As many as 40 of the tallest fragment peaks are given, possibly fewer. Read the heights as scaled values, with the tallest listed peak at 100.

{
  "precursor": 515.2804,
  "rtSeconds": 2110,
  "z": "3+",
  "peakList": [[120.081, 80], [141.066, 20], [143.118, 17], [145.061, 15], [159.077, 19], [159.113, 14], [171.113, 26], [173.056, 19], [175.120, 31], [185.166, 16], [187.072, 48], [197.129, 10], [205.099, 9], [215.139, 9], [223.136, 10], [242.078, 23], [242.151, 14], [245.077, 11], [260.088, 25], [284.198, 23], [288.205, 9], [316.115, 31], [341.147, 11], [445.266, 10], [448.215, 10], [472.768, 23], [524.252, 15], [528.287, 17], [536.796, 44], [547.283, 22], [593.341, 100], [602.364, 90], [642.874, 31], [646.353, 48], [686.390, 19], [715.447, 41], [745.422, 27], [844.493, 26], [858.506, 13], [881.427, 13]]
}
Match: DGSVLQLTAVDNRR (confidence 99%)
Calculated mass: 1542.8114 Da
Bonds covered: 7 of 13
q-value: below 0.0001
Observed mass: 1542.819 Da
Order not shown by the fragments: D1-G2, L7-D11, N12-R13
Ions assigned:
593.341,y10^2
536.796,y9^2
642.874,y11^2
175.120,y1
260.088,b3
242.078,b3-18
472.768,y8^2
173.056,b2
686.390,y12^2
528.287,y9-17^2
145.061,a2
341.147,b4-18
223.136,y3^2
445.266,y3
Probably co-isolated: VALVVVTGDR [z=2] - b2 171.113, b3 284.198, y4 448.215, y5 547.283, y6 646.353, y7 745.422, y8 858.506

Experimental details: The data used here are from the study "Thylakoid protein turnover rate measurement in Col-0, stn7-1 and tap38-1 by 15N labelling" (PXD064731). Sample species: Arabidopsis thaliana. Conditions of this sample: strain: Col-0; genotype: wild type; treatment: 15N metabolic labelling. Peptides were produced with trypsin as the protease. MS2 spectra: HCD, acquired on Orbitrap Exploris 240.